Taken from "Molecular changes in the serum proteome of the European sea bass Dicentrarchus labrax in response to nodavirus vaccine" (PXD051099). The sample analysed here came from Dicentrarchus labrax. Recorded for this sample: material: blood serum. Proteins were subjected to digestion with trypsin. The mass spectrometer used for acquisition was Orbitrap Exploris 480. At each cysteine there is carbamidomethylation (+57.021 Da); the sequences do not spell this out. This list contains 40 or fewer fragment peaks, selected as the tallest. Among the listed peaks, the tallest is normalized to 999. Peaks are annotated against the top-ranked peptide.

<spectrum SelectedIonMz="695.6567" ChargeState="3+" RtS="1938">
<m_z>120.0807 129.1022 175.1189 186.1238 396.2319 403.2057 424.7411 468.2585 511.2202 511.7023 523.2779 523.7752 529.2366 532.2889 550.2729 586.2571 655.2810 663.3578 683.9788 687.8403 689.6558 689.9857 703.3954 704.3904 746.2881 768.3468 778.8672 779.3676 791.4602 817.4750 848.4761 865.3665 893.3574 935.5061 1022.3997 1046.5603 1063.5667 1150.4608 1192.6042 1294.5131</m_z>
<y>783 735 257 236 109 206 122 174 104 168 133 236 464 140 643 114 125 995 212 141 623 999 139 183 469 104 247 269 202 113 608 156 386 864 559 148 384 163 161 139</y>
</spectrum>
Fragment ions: 120.0807 is F immonium | 175.1189 is y1 | 186.1238 is internal-GK | 396.2319 is y6++ | 403.2057 is y3 | 424.7411 is y7++ | 468.2585 is y8++ | 511.2202 is b4-H2O | 511.7023 is b8++ | 523.2779 is y9-H2O++ | 523.7752 is y9-NH3++ | 529.2366 is b4 | 532.2889 is y9++ | 550.2729 is y4 | 586.2571 is b5 | 663.3578 is y5 | 689.6558 is precursor-H2O+++ | 689.9857 is precursor-NH3+++ | 746.2881 is b6 | 768.3468 is b13++ | 778.8672 is y13++ | 779.3676 is y13++ isotope | 791.4602 is y6 | 848.4761 is y7 | 865.3665 is a7 | 893.3574 is b7 | 935.5061 is y8 | 1022.3997 is b8 | 1063.5667 is y9 | 1150.4608 is b9 | 1192.6042 is y10 | 1294.5131 is b11
Candidate peptides:
  QREN[Deamidated]GCFEQSGKLFNNR	fair
  Q[Deamidated]RENGCFEQSGKLFNNR	speculative
Same sequence; the site is what is uncertain.
Measured neutral mass: 2083.948 Da